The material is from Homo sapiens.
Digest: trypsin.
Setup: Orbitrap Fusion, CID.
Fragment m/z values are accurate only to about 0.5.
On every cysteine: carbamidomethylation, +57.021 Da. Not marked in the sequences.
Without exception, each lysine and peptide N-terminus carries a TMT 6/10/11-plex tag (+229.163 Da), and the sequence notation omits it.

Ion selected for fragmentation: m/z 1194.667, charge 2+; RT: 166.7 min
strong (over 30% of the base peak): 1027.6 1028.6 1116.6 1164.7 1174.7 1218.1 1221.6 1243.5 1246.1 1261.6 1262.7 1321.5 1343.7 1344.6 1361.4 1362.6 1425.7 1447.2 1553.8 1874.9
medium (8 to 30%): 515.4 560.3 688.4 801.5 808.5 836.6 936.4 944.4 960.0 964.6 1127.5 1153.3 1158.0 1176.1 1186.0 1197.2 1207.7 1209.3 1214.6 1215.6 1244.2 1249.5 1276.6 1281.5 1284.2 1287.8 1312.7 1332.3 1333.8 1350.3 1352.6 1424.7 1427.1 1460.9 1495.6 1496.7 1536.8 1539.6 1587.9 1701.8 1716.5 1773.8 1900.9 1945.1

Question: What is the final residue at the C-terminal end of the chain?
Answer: Lysine, i.e. K.

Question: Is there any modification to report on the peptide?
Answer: Nope.

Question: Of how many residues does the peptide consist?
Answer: 18 amino acid residues.

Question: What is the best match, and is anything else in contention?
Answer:
* TLATGYQYSFPELGAALK [99%]

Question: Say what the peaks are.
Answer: {"y3 +ALK": 560.3, "y5 +GA": 688.4, "y6 +L": 801.5, "y8 +PE": 1027.6, "y9 +F": 1174.7, "y10 +S": 1261.6, "y11 +Y": 1424.7, "y16": 1945.1, "b3 +TLA": 515.4, "b6 +TGY": 836.6, "b7 +Q": 964.6, "b8 +Y": 1127.5, "b9 +S": 1214.6, "b10 +F": 1361.4, "b12 +PE": 1587.9, "b10-H2O": 1343.7, "b10-NH3": 1344.6, "a6": 808.5, "a7": 936.4, "b9 isotope": 1215.6}

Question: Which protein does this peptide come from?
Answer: Epimerase family protein SDR39U1 (SDR39U1, Q9NRG7), residues 272 to 289.